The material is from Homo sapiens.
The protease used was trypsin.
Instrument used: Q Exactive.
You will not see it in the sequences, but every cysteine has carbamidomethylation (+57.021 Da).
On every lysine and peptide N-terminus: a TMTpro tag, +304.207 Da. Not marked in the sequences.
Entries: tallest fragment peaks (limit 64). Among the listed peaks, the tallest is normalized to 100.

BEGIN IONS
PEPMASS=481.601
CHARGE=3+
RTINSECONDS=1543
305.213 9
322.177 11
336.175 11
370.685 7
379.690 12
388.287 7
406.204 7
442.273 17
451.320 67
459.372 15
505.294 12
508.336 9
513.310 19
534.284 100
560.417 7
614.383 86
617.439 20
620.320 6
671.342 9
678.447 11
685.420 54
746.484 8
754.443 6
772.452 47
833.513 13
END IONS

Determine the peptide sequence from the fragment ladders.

The uncharged mass of the precursor at m/z 481.601 (3+) is 1441.781 Da.

y ladder (C-terminus first), start = water + proton (19.018):
y1 451.320: +432.302 = K(+304.21)
y2 614.383: +163.063 = Y
y3 685.420: +71.037 = A
y4 772.452: +87.032 = S
MH+ - last y ion: 670.34 = residues not identified by this step

b ions read from the N-terminal end; the starting point is a proton (1.007):
b2 534.284: +533.277 = a gap consistent with D + N, after taking off the terminal +304.21
b3 671.342: +137.058 = H

Combined: {533.277}HSAYK. These steps give only the mass of each gap.

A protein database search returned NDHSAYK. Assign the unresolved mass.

- [+304.2071]-ND: calculated 533.277, observed 533.277
Total: 1441.781 Da calculated, 1441.781 Da from the precursor.

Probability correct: 99%
Interpreted peaks:
cleaved tag	305.213
b3++	336.175
b4-H2O++	370.685
b4++	379.690
b5-H2O++	406.204
y1	451.320
b2	534.284
y2	614.383
b3	671.342
y3	685.420
y4-H2O	754.443
y4	772.452